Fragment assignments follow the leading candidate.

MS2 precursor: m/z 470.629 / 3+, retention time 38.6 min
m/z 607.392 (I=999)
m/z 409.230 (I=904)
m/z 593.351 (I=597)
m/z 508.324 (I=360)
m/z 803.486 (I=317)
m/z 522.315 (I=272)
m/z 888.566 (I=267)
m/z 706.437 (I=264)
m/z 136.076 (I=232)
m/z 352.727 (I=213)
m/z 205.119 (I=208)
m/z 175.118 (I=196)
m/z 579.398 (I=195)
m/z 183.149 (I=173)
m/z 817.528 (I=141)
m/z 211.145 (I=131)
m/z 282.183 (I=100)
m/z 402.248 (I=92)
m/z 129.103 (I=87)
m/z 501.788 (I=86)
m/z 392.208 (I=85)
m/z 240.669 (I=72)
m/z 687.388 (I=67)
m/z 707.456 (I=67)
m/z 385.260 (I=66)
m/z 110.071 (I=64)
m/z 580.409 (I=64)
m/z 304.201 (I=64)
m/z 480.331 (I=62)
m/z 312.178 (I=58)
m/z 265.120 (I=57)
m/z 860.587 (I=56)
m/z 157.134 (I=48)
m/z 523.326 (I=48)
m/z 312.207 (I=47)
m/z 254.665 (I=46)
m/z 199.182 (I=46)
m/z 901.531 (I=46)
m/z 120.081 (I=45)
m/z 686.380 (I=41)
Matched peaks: {"y1 +R": 175.118, "y2 +H": 312.178, "y3 +P": 409.230, "y3²⁺": 205.119, "y4 +L": 522.315, "y5 +A": 593.351, "y6 +L": 706.437, "y7 +P": 803.486, "y7²⁺": 402.248, "b2 +(ac)-LR": 312.207, "b4 +PV": 508.324, "b4²⁺": 254.665, "b5 +V": 607.392, "b5²⁺": 304.201, "b6²⁺ +P": 352.727, "b7 +L": 817.528, "b8 +A": 888.566, "y3-NH3": 392.208, "a4": 480.331, "a5": 579.398, "int PL-CO": 183.149, "int PL": 211.145, "int PLA": 282.183, "imm(H)": 110.071}
Likeliest peptide: (ac)-LRPVVPLALPHR, firm
PTMs: acetylation on the N-terminus | Share of listed intensity explained: 84% | Bonds covered: 9 of 11 | Organism: Homo sapiens | Observed mass: 1408.865 Da | Order taken from the database: L1-R2, P3-V4

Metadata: The sample was taken from Homo sapiens. The proteins were cleaved with trypsin. Fragmentation used: HCD.